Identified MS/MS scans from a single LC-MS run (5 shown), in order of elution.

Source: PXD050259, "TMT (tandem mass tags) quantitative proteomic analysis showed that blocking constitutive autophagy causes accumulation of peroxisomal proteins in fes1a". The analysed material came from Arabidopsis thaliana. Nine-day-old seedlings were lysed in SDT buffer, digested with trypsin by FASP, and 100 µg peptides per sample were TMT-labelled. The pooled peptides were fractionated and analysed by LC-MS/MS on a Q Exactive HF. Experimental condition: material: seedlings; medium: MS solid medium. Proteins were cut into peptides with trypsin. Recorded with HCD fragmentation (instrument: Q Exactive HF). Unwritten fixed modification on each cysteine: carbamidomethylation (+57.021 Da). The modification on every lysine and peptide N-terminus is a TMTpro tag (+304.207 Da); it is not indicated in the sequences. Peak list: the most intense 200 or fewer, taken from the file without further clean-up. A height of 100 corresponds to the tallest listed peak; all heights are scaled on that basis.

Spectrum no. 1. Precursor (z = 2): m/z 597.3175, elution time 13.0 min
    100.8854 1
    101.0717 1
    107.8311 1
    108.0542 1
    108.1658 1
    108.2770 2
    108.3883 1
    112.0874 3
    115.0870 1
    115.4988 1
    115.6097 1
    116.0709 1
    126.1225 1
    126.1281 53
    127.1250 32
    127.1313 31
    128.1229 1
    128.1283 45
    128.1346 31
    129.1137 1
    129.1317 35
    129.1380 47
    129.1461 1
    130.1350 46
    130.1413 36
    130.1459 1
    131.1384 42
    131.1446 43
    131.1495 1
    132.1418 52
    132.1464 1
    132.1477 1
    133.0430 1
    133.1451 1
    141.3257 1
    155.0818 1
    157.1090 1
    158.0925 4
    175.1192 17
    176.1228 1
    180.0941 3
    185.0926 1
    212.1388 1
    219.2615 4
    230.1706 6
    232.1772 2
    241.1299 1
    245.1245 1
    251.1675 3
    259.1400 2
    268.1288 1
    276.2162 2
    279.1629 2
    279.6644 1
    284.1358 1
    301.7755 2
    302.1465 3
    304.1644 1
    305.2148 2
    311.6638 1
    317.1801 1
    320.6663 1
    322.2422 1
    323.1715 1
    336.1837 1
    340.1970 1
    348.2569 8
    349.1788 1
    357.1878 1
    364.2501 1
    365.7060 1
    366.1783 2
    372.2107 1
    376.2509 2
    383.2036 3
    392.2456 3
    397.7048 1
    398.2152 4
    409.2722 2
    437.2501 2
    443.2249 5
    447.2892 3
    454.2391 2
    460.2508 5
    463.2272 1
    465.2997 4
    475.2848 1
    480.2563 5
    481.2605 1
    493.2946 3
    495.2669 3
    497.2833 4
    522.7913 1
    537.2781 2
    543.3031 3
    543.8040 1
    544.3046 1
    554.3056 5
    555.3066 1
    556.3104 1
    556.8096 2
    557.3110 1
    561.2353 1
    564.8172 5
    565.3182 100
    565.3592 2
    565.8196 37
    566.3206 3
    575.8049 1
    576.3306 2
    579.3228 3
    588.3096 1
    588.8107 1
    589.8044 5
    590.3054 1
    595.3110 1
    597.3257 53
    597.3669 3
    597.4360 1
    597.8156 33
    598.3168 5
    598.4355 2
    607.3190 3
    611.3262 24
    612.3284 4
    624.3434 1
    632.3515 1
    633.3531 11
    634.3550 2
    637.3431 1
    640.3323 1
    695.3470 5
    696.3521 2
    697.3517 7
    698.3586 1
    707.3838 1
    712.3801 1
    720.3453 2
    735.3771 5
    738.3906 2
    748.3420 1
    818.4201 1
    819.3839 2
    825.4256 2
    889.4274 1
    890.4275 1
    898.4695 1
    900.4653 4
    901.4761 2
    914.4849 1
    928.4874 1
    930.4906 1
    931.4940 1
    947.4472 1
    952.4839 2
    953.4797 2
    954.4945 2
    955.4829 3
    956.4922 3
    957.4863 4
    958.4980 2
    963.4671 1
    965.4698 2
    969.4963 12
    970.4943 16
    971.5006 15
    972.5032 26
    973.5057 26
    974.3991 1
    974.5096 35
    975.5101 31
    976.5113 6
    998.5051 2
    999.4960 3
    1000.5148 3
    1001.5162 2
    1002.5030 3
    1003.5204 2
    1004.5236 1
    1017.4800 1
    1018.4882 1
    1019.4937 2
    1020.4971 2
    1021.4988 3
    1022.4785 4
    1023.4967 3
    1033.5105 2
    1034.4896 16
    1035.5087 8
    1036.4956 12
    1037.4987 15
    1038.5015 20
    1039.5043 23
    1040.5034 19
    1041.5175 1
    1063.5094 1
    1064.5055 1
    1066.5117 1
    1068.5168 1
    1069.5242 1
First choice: STM[+15.9949]GPPQR (0.90)
Monoisotopic mass: 1192.6195 Da; Bond coverage: 5 of 7; Observed mass: 1192.620 Da; Order not shown by the fragments: P5-Q7
Ions assigned: 565.3182 (p-CH4SO²⁺), 126.1281 (tag reporter), 132.1418 (tag reporter), 129.1380 (tag reporter), 130.1350 (tag reporter), 128.1283 (tag reporter), 131.1446 (tag reporter), 131.1384 (tag reporter), 565.8196 (p-CH4SO²⁺ 13C), 130.1413 (tag reporter), 129.1317 (tag reporter), 127.1250 (tag reporter), 128.1346 (tag reporter), 127.1313 (tag reporter), 175.1192 (y1), 633.3531 (b4-CH4SO), 697.3517 (b4), 480.2563 (y4-NH3), 554.3056 (y5), 158.0925 (y1-NH3), 465.2997 (a2), 497.2833 (y4), 392.2456 (b1), 566.3206 (p-CH4SO²⁺ 13C2), 493.2946 (b2), 383.2036 (y3-NH3), 112.0874 (immonium R-NH3), 305.2148 (tag ion), 738.3906 (y7-CH4SO), 537.2781 (y5-NH3), 576.3306 (b3-CH4SO), 634.3550 (b4-CH4SO 13C), 640.3323 (b3), 637.3431 (y6-CH4SO), 588.3096 (p-H2O²⁺), 555.3066 (y5 13C), 128.1229 (tag reporter), 131.1495 (tag reporter), 132.1477 (tag reporter), 475.2848 (b2-H2O), 133.1451 (tag reporter), 364.2501 (a1), 126.1225 (tag reporter), 101.0717 (immonium Q), 698.3586 (b4 13C), 132.1464 (tag reporter), 588.8107 (p-H2O²⁺ 13C), 157.1090 (y1-H2O), 481.2605 (y4-NH3 13C), 130.1459 (tag reporter), 129.1137 (immonium R), 176.1228 (y1 13C)

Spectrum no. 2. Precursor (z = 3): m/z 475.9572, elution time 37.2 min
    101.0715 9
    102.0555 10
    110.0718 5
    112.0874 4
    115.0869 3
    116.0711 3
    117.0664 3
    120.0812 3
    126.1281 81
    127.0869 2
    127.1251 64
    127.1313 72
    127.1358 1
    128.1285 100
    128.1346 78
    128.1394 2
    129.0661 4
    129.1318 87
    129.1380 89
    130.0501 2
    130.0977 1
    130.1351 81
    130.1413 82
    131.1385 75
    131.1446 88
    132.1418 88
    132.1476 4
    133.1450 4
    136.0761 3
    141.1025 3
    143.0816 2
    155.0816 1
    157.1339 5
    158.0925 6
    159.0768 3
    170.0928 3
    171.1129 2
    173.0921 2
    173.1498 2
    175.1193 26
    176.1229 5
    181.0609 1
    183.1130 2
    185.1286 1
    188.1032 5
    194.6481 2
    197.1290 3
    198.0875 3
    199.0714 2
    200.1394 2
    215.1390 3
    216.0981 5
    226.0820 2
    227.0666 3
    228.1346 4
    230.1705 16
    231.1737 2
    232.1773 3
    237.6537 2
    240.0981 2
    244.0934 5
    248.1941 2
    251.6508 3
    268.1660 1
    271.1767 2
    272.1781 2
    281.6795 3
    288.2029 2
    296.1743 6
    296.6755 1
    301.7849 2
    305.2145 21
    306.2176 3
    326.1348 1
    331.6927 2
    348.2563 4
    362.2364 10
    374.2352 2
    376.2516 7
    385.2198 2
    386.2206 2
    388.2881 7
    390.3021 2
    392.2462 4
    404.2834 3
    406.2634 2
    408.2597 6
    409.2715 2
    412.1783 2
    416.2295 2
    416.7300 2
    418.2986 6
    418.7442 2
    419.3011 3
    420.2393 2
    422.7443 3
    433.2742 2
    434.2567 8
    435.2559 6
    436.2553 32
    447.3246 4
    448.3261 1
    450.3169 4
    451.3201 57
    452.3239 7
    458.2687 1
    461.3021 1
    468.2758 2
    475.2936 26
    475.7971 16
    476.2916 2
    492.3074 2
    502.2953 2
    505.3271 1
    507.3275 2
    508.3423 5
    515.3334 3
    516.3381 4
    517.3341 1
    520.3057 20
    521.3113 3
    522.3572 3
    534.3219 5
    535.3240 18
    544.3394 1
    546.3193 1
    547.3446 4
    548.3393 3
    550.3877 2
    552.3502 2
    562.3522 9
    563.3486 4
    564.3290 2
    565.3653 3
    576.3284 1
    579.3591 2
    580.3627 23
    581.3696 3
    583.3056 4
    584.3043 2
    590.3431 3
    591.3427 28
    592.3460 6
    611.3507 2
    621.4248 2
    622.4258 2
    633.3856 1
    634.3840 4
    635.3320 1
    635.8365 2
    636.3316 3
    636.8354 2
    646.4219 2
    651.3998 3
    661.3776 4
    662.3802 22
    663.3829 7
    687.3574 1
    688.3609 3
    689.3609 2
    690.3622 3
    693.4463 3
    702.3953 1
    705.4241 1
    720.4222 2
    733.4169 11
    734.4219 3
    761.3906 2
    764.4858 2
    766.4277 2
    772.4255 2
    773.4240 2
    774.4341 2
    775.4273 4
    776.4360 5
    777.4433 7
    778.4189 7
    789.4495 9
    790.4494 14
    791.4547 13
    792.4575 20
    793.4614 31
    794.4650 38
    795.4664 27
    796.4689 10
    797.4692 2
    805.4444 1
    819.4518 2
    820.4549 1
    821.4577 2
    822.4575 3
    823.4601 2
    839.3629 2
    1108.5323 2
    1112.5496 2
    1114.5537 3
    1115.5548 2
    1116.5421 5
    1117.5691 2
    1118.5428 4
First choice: SQAAALEK (0.99)
Monoisotopic mass: 1424.8484 Da; Bond coverage: 7 of 7; Observed mass: 1424.850 Da; Order not shown by the fragments: none
Ions assigned: 128.1285 (tag reporter), 129.1380 (tag reporter), 131.1446 (tag reporter), 132.1418 (tag reporter), 129.1318 (tag reporter), 130.1413 (tag reporter), 126.1281 (tag reporter), 130.1351 (tag reporter), 128.1346 (tag reporter), 131.1385 (tag reporter), 127.1313 (tag reporter), 127.1251 (tag reporter), 451.3201 (y1), 591.3427 (b3), 580.3627 (y2), 662.3802 (b4), 305.2145 (tag ion), 520.3057 (b2), 733.4169 (b5), 102.0555 (immonium E), 101.0715 (immonium Q), 562.3522 (y2-H2O), 452.3239 (y1 13C), 663.3829 (b4 13C), 592.3460 (b3 13C), 132.1476 (tag reporter), 563.3486 (a3), 392.2462 (b1), 133.1450 (tag reporter), 634.3840 (a4), 734.4219 (b5 13C), 693.4463 (y3), 581.3696 (y2 13C), 281.6795 (y2-H2O²⁺), 521.3113 (b2 13C), 306.2176 (tag ion 13C), 502.2953 (b2-H2O), 128.1394 (tag reporter), 764.4858 (y4), 374.2352 (y4-NH3²⁺), 492.3074 (a2), 127.1358 (tag reporter), 705.4241 (a5)

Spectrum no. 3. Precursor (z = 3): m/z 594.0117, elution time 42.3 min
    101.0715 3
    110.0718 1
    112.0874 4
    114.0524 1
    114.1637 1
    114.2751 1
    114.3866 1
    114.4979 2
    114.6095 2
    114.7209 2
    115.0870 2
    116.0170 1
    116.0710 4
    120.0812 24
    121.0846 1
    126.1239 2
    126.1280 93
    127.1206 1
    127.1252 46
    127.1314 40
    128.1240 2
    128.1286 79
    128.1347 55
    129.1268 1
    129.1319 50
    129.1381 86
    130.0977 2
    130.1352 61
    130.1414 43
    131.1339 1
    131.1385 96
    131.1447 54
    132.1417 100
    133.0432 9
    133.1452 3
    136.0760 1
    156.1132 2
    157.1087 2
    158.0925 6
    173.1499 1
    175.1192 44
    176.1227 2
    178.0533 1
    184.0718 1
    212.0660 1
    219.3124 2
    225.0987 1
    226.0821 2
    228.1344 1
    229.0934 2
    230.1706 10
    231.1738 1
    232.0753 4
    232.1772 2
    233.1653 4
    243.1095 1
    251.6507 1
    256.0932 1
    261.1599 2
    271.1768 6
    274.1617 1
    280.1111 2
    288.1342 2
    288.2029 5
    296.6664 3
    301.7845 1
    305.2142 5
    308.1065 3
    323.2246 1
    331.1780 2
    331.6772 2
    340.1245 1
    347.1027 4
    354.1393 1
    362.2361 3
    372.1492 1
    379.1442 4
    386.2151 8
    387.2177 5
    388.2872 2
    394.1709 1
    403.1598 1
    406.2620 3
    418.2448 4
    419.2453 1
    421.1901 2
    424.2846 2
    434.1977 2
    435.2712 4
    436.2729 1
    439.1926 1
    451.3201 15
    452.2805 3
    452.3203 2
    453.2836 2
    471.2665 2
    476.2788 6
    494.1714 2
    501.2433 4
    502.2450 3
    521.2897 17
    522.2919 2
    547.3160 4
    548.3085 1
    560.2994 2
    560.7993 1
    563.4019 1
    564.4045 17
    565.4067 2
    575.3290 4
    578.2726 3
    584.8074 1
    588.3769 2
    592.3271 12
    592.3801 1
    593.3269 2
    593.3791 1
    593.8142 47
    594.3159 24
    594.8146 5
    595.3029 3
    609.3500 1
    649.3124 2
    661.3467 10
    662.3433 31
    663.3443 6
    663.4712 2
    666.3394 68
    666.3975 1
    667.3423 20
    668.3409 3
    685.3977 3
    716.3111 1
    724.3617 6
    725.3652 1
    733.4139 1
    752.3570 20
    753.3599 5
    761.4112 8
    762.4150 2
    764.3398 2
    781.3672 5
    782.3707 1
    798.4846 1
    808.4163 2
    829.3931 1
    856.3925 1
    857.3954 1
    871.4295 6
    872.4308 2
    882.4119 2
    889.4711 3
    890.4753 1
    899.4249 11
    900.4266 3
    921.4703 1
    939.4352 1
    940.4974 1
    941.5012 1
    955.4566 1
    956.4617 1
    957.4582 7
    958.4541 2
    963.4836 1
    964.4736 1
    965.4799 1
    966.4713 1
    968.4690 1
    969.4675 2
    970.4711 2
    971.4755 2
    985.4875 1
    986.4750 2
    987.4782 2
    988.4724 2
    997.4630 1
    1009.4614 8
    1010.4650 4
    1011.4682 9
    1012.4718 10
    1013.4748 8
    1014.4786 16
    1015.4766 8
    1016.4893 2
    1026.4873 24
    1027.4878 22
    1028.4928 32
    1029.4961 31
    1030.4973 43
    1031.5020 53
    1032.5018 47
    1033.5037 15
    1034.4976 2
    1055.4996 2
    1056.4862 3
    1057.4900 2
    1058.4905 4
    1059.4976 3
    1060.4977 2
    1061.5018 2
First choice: GNADVQNNVLK (0.90)
Monoisotopic mass: 1779.0136 Da; Bond coverage: 9 of 10; Observed mass: 1779.013 Da; Order not shown by the fragments: none
Ions assigned: 132.1417 (tag reporter), 131.1385 (tag reporter), 126.1280 (tag reporter), 129.1381 (tag reporter), 128.1286 (tag reporter), 130.1352 (tag reporter), 128.1347 (tag reporter), 131.1447 (tag reporter), 129.1319 (tag reporter), 127.1252 (tag reporter), 130.1414 (tag reporter), 127.1314 (tag reporter), 662.3433 (b4), 564.4045 (y2), 451.3201 (y1), 761.4112 (b5), 476.2788 (b2), 663.3443 (b4 13C), 305.2142 (tag ion), 547.3160 (b3), 101.0715 (immonium Q), 362.2361 (b1), 889.4711 (b6), 133.1452 (tag reporter), 565.4067 (y2 13C), 762.4150 (b5 13C), 663.4712 (y3), 128.1240 (tag reporter), 452.3203 (y1 13C), 126.1239 (tag reporter), 733.4139 (a5), 890.4753 (b6 13C), 131.1339 (tag reporter), 127.1206 (tag reporter), 129.1268 (tag reporter)

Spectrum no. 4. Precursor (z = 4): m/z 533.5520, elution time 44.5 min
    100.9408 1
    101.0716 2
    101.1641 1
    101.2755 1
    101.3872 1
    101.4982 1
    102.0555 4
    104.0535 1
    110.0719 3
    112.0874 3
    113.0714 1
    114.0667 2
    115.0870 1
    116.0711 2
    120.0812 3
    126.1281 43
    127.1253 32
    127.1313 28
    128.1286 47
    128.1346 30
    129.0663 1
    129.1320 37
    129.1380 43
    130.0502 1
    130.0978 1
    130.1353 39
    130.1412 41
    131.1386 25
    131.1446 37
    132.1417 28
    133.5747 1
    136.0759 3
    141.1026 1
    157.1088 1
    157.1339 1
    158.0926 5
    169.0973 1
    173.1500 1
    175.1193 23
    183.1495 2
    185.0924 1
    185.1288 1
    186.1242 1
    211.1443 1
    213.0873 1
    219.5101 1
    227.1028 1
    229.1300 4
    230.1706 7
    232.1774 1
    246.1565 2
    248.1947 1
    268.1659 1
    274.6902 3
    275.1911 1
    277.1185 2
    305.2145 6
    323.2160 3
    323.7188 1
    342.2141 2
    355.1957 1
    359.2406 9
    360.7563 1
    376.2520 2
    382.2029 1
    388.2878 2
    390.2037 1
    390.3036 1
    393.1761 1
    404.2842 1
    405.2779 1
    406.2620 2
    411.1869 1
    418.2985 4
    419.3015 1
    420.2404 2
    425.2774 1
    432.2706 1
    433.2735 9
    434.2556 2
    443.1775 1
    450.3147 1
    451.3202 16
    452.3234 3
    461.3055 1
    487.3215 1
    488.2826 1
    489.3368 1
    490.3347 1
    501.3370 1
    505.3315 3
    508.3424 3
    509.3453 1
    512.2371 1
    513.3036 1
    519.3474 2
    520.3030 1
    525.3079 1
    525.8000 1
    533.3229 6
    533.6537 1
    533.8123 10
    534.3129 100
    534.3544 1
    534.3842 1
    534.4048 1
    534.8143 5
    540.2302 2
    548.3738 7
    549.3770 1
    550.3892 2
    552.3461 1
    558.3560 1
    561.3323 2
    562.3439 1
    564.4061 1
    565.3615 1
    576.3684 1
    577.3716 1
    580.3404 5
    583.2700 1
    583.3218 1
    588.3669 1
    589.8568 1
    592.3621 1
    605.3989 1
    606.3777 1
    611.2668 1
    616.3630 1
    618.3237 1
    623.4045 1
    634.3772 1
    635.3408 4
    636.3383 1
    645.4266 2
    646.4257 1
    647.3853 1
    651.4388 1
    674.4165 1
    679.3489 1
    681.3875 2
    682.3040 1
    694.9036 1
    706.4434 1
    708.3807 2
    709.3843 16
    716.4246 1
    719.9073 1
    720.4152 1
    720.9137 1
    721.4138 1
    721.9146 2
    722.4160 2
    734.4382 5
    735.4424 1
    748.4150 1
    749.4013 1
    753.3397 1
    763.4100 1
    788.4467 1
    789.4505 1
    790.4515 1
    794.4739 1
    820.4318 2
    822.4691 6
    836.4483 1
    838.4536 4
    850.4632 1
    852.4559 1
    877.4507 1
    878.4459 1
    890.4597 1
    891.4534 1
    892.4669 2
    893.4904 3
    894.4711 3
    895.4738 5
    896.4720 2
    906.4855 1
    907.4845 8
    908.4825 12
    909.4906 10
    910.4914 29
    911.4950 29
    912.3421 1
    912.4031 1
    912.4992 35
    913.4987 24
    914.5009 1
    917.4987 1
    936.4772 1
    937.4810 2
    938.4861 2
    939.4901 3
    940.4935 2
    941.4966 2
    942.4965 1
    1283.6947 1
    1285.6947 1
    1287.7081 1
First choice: LTSQPPSEEAAAPPK (0.90)
Monoisotopic mass: 2130.1818 Da; Bond coverage: 7 of 14; Observed mass: 2130.179 Da; Order not shown by the fragments: P5-A12
Ions assigned: 128.1286 (tag reporter), 129.1380 (tag reporter), 126.1281 (tag reporter), 130.1412 (tag reporter), 130.1353 (tag reporter), 129.1320 (tag reporter), 131.1446 (tag reporter), 127.1253 (tag reporter), 128.1346 (tag reporter), 127.1313 (tag reporter), 132.1417 (tag reporter), 131.1386 (tag reporter), 451.3202 (y1), 548.3738 (y2), 305.2145 (tag ion), 734.4382 (b4), 102.0555 (immonium E), 418.2985 (b1), 323.2160 (y3²⁺), 274.6902 (y2²⁺), 452.3234 (y1 13C), 645.4266 (y3), 101.0716 (immonium Q), 519.3474 (b2), 606.3777 (b3), 549.3770 (y2 13C), 763.4100 (y12²⁺), 735.4424 (b4 13C), 716.4246 (b4-H2O), 390.3036 (a1), 588.3669 (b3-H2O), 323.7188 (y3²⁺ 13C), 706.4434 (a4), 501.3370 (b2-H2O), 646.4257 (y3 13C), 275.1911 (y2²⁺ 13C), 419.3015 (b1 13C)

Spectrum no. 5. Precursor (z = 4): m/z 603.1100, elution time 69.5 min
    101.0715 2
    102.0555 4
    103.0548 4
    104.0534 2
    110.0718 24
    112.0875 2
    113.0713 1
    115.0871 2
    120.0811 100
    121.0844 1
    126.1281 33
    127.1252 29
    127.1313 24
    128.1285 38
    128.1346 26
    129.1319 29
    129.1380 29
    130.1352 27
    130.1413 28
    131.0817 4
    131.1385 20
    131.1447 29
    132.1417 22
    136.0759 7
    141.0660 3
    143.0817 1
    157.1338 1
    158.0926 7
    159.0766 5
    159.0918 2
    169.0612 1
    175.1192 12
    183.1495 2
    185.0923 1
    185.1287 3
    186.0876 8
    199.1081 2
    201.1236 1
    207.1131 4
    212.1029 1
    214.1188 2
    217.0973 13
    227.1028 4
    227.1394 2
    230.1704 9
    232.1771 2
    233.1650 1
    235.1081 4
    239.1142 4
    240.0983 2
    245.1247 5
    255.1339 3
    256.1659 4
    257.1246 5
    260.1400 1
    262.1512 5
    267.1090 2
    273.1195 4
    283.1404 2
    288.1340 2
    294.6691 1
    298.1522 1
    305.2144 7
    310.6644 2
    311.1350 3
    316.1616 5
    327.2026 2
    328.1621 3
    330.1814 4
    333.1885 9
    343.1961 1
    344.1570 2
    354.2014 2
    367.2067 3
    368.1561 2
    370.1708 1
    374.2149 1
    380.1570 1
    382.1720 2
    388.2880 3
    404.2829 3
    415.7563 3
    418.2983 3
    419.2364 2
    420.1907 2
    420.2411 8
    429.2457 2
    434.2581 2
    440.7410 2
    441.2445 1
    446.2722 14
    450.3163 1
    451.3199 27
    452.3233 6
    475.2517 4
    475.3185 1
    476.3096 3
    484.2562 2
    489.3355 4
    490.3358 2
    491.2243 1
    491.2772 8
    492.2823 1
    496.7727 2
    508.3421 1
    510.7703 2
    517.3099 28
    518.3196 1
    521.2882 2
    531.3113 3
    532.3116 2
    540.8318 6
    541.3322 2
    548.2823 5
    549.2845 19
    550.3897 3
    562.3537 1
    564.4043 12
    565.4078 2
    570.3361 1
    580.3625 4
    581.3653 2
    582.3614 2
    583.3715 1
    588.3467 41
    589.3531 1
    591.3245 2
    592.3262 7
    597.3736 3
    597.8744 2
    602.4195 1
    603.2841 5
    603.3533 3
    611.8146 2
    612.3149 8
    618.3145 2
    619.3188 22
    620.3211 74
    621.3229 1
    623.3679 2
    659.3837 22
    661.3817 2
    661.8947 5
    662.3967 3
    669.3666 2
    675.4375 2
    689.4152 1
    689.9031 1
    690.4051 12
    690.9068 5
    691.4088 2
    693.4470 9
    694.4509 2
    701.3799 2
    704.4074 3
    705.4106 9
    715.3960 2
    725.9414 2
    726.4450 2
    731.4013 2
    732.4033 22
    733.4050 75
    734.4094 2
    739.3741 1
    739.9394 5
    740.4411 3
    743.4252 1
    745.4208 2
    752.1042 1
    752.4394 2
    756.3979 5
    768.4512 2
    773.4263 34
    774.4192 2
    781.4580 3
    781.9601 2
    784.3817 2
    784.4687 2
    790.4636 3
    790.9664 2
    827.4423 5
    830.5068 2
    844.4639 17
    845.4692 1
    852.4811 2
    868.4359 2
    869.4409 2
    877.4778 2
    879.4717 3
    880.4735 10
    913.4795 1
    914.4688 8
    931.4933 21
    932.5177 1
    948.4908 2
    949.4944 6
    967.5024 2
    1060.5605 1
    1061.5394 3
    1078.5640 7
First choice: VKDELEGVTHELK (0.90)
Monoisotopic mass: 2408.4097 Da; Bond coverage: 11 of 12; Observed mass: 2408.411 Da; Order not shown by the fragments: K2-D3
Ions assigned: 128.1285 (tag reporter), 126.1281 (tag reporter), 127.1252 (tag reporter), 129.1319 (tag reporter), 131.1447 (tag reporter), 129.1380 (tag reporter), 130.1413 (tag reporter), 451.3199 (y1), 130.1352 (tag reporter), 128.1346 (tag reporter), 127.1313 (tag reporter), 110.0718 (immonium H), 132.1417 (tag reporter), 131.1385 (tag reporter), 564.4043 (y2), 690.4051 (b7²⁺), 693.4470 (y3), 305.2144 (tag ion), 540.8318 (b4²⁺), 452.3233 (y1 13C), 690.9068 (b7²⁺ 13C), 661.8947 (b6²⁺), 739.9394 (b8²⁺), 102.0555 (immonium E), 597.3736 (b5²⁺), 781.4580 (b9-H2O²⁺), 790.4636 (b9²⁺), 415.7563 (y4²⁺), 740.4411 (b8²⁺ 13C), 476.3096 (b3²⁺), 404.2829 (b1), 662.3967 (b6²⁺ 13C), 830.5068 (y4), 565.4078 (y2 13C), 694.4509 (y3 13C), 691.4088 (b7²⁺ 13C2), 781.9601 (b9-H2O²⁺ 13C), 790.9664 (b9²⁺ 13C), 541.3322 (b4²⁺ 13C), 675.4375 (y3-H2O), 597.8744 (b5²⁺ 13C)